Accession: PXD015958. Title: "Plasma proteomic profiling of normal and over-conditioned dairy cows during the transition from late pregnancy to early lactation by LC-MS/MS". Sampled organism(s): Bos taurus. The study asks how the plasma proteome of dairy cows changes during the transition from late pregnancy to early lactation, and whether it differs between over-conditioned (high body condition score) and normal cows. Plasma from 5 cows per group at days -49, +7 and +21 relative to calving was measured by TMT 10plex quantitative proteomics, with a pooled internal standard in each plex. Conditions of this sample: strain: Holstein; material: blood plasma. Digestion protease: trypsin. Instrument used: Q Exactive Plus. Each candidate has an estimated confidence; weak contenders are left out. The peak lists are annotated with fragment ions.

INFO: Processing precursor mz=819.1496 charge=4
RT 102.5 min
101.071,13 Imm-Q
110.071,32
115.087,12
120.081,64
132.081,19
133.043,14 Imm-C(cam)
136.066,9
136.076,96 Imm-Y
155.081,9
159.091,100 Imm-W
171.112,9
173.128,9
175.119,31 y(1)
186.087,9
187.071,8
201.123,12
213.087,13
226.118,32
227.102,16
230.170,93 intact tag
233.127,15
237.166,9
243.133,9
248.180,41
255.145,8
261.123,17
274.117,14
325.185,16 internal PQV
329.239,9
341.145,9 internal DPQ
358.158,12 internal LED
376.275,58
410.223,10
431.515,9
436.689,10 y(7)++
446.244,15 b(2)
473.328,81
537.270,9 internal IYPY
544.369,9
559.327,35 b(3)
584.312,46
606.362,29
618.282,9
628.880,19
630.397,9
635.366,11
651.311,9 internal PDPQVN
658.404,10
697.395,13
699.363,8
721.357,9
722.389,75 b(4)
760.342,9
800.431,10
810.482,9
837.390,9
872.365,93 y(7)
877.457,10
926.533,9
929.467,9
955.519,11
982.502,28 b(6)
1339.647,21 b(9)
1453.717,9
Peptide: (tmt)-ESIYPYLEDIPDPQVNWIPC(cam)NNPDR 0.90
PTMs: a TMT 6/10/11-plex tag on the N-terminus and carbamidomethylation on C20
Chemical formula: C144[13C]4H218N35[15N]O46S
Calculated mass: 3272.5651 Da
Precursor error: +1.3 ppm
Backbone bonds with an ion: 7 of 24
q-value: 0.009
From protein: Pantetheinase (VNN1, Q58CQ9)
Residues: 91-115
Order not fixed by the main ion series: E1-S2, P5-Y6, L7-D9, I10-I18, P19-D24